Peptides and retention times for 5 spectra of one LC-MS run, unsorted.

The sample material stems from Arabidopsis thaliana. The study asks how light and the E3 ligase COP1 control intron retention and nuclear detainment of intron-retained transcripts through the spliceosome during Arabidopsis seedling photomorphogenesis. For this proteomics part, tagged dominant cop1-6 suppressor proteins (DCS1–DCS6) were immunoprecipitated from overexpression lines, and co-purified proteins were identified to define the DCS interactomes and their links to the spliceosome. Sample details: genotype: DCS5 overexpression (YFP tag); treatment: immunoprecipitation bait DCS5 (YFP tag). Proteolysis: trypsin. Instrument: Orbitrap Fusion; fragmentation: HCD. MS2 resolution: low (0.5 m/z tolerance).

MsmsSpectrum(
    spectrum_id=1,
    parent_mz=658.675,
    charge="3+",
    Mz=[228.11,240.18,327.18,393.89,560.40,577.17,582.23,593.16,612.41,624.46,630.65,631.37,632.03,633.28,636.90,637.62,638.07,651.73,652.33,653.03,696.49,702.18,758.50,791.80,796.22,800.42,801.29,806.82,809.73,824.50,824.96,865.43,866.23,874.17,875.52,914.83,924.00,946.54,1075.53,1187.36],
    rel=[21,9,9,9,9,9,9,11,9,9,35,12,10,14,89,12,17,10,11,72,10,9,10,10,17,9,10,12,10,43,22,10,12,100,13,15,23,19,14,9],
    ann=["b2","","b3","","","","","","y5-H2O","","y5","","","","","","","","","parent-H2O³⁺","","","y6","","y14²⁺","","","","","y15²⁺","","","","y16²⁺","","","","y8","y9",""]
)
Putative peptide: KVVGSDNAQESTKPKEEK
P(correct): 99%
Elution time: 16.8 minutes

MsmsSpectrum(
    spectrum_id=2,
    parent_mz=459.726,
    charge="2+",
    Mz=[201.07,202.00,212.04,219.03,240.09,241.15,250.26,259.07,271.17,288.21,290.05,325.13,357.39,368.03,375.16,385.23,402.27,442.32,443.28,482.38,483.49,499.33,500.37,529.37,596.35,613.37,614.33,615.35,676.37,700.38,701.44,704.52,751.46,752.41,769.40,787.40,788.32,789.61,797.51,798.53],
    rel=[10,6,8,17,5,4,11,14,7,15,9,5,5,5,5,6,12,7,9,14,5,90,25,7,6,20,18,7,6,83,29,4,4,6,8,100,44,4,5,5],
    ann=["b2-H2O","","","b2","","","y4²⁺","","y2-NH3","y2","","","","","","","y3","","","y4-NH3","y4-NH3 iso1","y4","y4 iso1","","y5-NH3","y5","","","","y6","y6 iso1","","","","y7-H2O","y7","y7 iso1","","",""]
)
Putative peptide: MSSNPNLR
P(correct): 99%
Elution time: 23.7 minutes

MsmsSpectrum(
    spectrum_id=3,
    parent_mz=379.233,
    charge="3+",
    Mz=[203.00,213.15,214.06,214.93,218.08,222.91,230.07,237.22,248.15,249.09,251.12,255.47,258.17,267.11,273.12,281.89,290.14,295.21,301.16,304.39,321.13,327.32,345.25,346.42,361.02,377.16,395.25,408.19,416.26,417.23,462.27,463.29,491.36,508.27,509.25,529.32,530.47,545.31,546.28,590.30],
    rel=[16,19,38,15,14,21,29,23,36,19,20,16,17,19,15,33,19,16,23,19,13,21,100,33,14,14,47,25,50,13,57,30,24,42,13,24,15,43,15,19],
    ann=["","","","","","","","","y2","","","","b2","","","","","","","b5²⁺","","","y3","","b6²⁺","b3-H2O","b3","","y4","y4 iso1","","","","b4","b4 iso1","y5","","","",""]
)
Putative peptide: KEHLVLAPTK
P(correct): 99%
Elution time: 26.2 minutes

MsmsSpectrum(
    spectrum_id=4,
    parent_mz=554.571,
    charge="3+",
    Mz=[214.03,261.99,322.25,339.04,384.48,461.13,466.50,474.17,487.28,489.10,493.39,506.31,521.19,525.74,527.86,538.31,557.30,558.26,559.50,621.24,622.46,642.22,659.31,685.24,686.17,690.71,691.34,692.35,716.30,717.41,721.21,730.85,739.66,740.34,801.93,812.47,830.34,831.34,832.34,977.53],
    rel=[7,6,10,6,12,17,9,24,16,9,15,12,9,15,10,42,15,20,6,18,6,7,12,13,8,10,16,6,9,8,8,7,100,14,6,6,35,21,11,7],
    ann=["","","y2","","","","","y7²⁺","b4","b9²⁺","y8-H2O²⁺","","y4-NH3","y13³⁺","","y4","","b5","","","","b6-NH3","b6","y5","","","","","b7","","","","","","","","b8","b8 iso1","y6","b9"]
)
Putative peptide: SRQDATGNFM(ox)SEM(ox)R
P(correct): 99%
Elution time: 24.1 minutes

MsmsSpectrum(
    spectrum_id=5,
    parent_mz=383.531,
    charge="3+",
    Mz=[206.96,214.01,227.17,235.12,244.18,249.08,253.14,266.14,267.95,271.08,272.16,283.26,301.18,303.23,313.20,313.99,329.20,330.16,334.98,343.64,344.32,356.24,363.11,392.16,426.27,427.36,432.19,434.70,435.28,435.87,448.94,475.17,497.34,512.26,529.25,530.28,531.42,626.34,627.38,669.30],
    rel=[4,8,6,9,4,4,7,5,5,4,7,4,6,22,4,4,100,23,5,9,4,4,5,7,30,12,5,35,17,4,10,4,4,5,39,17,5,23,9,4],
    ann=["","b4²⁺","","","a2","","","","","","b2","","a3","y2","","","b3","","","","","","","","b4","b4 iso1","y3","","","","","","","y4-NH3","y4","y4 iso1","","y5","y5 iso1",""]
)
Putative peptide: RDGPPPPEQR
P(correct): 99%
Elution time: 17.9 minutes